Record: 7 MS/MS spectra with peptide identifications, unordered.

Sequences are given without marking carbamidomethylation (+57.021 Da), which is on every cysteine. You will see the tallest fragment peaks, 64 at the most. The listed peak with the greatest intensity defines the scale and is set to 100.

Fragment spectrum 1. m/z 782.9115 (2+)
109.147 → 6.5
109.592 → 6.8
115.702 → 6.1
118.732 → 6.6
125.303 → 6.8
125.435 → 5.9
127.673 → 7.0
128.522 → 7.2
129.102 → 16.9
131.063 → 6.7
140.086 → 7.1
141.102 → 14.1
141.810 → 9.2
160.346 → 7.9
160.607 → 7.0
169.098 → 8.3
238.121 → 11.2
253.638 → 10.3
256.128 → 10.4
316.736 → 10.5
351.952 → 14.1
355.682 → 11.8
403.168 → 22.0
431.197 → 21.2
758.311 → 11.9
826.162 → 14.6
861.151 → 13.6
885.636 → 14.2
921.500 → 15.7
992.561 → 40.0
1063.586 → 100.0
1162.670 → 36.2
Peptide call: APSM[Oxidation]VAAAVTYSKPR - fairly high, 90%
Bonds covered: 6 of 14
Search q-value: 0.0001
Residues the ladder does not order: A1-P2, A8-R15
Annotation: 141.10 [a2] | 169.10 [b2] | 238.12 [b3-H2O] | 256.13 [b3] | 403.17 [b4] | 431.20 [PSM[Oxidation]V internal] | 921.50 [y8] | 992.56 [y9] | 1063.59 [y10] | 1162.67 [y11]

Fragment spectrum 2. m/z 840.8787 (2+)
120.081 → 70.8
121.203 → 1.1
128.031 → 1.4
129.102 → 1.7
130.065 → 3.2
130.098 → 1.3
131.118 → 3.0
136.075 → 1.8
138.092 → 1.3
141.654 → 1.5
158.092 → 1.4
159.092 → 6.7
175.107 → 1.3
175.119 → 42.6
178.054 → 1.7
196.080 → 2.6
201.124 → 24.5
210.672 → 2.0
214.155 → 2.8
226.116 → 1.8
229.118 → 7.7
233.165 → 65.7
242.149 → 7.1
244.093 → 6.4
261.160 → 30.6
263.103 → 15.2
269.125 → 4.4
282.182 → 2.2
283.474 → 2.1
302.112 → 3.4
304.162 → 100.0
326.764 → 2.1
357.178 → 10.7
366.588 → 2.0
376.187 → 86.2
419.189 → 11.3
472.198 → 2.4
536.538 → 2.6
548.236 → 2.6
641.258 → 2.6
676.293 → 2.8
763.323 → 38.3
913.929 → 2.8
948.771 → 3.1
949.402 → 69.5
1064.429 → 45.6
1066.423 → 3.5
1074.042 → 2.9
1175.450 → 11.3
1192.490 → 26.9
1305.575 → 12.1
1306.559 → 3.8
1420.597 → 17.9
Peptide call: IFDLQDWSQEDER - high, 99%
Bonds covered: 11 of 12
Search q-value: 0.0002
Residues the ladder does not order: I1-F2
Annotation: 120.08 [imm(F)] | 158.09 [y1-NH3] | 159.09 [imm(W)] | 175.12 [y1] | 201.12 [DL-CO internal] | 214.16 [LQ-CO internal] | 229.12 [DL internal] | 233.17 [a2] | 242.15 [LQ internal] | 244.09 [QD internal] | 261.16 [b2] | 263.10 [FD internal] | 302.11 [DW internal] | 304.16 [y2] | 357.18 [DLQ internal] | 376.19 [b3] | 419.19 [y3] | 548.24 [y4] | 676.29 [y5] | 763.32 [y6] | 949.40 [y7] | 1064.43 [y8] | 1192.49 [y9] | 1305.58 [y10] | 1420.60 [y11]

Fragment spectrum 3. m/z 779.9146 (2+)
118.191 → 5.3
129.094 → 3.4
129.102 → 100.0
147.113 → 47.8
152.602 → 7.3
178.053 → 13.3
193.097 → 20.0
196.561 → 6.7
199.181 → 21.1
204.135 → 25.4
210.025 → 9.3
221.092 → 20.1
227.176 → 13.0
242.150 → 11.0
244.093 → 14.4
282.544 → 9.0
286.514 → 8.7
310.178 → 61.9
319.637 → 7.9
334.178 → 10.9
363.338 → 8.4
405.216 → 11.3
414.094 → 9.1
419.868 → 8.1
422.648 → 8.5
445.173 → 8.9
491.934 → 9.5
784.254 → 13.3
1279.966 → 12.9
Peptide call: GYIAQHLDKETVGK - fairly high, 90%
Bonds covered: 5 of 13
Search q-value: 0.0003
Residues the ladder does not order: G1-Y2, Q5-V12
Annotation: 129.10 [y1-H2O] | 147.11 [y1] | 193.10 [a2] | 204.14 [y2] | 221.09 [b2] | 334.18 [b3] | 405.22 [b4]

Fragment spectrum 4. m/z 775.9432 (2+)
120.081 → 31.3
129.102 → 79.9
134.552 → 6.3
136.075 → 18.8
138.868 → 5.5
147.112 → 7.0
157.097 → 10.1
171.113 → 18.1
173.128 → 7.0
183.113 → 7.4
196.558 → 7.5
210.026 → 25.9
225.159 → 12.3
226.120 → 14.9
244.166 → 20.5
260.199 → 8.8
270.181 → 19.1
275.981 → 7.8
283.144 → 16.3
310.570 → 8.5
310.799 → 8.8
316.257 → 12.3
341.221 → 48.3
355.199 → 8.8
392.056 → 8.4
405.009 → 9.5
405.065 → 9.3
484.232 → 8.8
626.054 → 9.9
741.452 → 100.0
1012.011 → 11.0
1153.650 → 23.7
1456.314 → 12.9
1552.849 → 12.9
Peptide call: VGLQPSEVPPTTVVK - fairly high, 90%
Bonds covered: 5 of 14
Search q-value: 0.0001
Residues the ladder does not order: V1-G2, P5-V8, P9-V14
Annotation: 129.10 [a2] | 147.11 [y1] | 157.10 [b2] | 270.18 [b3] | 741.45 [y7] | 1153.65 [y11]

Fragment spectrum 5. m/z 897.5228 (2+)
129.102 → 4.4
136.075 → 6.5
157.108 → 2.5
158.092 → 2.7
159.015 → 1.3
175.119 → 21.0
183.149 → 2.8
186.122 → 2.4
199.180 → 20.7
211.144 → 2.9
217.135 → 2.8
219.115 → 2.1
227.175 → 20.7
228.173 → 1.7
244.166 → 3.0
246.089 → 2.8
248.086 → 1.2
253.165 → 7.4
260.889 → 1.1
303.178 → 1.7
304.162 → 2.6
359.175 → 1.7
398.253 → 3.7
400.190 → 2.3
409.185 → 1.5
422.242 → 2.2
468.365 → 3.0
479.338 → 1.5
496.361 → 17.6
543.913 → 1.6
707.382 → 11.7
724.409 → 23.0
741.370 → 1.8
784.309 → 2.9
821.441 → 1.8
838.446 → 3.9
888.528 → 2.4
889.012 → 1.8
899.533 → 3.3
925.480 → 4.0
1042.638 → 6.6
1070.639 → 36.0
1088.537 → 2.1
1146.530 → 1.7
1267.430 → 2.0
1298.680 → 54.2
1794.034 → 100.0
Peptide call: ILIRPLYSNPPLNGAR - high, 99%
Bonds covered: 8 of 15
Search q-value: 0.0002
Residues the ladder does not order: I3-R4, P5-L6, P10-N13, G14-A15
Annotation: 136.08 [imm(Y)] | 157.11 [y1-H2O] | 158.09 [y1-NH3] | 175.12 [y1] | 183.15 [PL-CO internal] | 199.18 [a2] | 211.14 [PL internal] | 227.18 [b2] | 303.18 [y3] | 400.19 [y4-NH3] | 422.24 [NPPL internal] | 468.37 [a4] | 479.34 [b4-NH3] | 496.36 [b4] | 707.38 [y7-NH3] | 724.41 [y7] | 838.45 [y8] | 888.53 [precursor-H2O^2+] | 889.01 [precursor-NH3^2+] | 925.48 [y9] | 1042.64 [a9] | 1070.64 [b9] | 1088.54 [y10] | 1298.68 [y12] | 1794.03 [precursor]

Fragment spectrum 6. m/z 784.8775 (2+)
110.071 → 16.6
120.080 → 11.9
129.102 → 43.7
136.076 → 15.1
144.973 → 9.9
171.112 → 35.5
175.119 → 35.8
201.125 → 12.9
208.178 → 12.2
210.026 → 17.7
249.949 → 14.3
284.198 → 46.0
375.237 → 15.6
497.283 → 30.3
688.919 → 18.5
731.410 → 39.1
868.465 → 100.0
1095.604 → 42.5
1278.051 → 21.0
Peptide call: NDPM[Oxidation]GAVHNIESLR - fairly high, 90%
Bonds covered: 5 of 13
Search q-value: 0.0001
Residues the ladder does not order: N1-M4, G5-V7, N9-E11, S12-L13
Annotation: 110.07 [imm(H)] | 171.11 [AV internal] | 175.12 [y1] | 201.13 [SL internal] | 375.24 [y3] | 731.41 [y6] | 868.47 [y7] | 1095.60 [y10]

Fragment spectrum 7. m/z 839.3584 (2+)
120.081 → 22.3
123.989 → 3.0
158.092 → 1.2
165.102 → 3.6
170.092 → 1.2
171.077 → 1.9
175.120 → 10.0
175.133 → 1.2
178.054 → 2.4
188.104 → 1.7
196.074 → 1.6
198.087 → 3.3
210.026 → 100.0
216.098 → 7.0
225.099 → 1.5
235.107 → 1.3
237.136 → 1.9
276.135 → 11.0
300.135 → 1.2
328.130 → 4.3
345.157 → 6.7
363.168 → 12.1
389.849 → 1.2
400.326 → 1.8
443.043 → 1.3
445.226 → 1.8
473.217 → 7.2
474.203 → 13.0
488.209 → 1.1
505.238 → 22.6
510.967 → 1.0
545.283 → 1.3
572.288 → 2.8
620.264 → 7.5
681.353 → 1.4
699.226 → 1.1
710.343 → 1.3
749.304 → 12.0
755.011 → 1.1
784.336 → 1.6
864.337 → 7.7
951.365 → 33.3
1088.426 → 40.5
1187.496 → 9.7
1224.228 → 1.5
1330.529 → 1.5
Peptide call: QSFQVHSDEDNSER - high, 99%
Bonds covered: 10 of 13
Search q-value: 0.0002
Residues the ladder does not order: Q1-S2, N11-E13
Annotation: 120.08 [imm(F)] | 158.09 [y1-NH3] | 175.12 [y1] | 188.10 [a2] | 198.09 [b2-H2O] | 216.10 [b2] | 225.10 [HS internal] | 235.11 [SF internal] | 237.14 [VH internal] | 276.14 [FQ internal] | 345.16 [b3-H2O] | 363.17 [b3] | 473.22 [b4-H2O] | 474.20 [b4-NH3] | 488.21 [y4-NH3] | 505.24 [y4] | 572.29 [b5-H2O] | 620.26 [y5] | 749.30 [y6] | 864.34 [y7] | 951.37 [y8] | 1088.43 [y9] | 1187.50 [y10]

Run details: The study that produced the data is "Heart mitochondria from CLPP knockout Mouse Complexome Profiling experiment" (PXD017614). This sample is of Mus musculus origin. Proteins were subjected to digestion with trypsin. These spectra were measured on Q Exactive. Multiply charged fragments may be listed at their singly charged m/z, since the data were charge-deconvoluted.